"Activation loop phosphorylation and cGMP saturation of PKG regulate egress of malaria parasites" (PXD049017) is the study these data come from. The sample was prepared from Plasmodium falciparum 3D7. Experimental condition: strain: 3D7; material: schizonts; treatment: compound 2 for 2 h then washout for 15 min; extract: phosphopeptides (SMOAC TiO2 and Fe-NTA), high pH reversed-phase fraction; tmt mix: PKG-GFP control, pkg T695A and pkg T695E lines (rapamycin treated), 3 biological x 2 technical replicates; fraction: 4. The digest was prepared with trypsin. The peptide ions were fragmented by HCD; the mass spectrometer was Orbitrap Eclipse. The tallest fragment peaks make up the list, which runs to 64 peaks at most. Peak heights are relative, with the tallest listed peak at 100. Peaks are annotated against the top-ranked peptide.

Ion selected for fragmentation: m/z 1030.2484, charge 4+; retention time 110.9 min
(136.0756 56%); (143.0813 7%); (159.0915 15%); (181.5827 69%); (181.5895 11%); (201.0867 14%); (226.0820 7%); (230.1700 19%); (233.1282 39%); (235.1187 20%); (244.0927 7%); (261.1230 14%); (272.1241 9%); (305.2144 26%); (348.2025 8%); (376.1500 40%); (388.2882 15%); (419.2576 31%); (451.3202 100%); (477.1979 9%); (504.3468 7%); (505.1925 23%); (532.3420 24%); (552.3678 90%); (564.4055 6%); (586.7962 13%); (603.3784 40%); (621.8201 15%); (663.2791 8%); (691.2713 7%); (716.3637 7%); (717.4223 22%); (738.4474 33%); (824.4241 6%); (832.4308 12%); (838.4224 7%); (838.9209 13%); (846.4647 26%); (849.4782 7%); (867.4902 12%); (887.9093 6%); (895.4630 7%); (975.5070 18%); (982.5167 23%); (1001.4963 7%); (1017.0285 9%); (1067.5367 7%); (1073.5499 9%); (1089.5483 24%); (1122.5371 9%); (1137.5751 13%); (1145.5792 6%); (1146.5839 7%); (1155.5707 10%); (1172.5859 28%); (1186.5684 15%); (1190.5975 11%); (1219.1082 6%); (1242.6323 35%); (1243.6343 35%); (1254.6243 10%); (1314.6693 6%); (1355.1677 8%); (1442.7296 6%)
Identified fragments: y1 +K(+304.21) = 451.3202; y2 +T = 552.3678; y3 +W = 738.4474; y4 +E = 867.4902; y5 +D = 982.5167; y6 +Y = 1145.5792; y7 +P = 1242.6323; y7++ = 621.8201; b1 +(+304.21)-N = 419.2576; b2 +L = 532.3420; b3 +A = 603.3784; b4 +N = 717.4223; b5 +E = 846.4647; b6 +E = 975.5070; b7 +N = 1089.5483; y4-H2O = 849.4782; b8-H3PO4 = 1172.5859; b13-H3PO4++ = 838.4224; a2 = 504.3468; int AA = 143.0813; int AE = 201.0867; int NE-H2O = 226.0820; int PY-CO = 233.1282; int PH = 235.1187; int NE = 244.0927; int PY = 261.1230; int AAE = 272.1241; int PHL = 348.2025; int PYD = 376.1500; int PYDE = 505.1925; int PYDEW = 691.2713; Y immonium = 136.0756; W immonium = 159.0915; cleaved tag = 305.2144; b13-H3PO4++ 13C = 838.9209; y6 13C = 1146.5839; y7 13C = 1243.6343
Peptide candidates: {"(+304.21)-NLANEENT(+79.97)PTAPHLIENQYAAEAPYDEWTK(+304.21)": "likely, 65%", "(+304.21)-NLANEENTPT(+79.97)APHLIENQYAAEAPYDEWTK(+304.21)": "long shot, 30%"}
Localization is not certain.
Source protein: Small ribosomal subunit protein uS2 (RPS2, Q8IJD4); Position in protein: 213-242; Precursor neutral mass: 4116.964 Da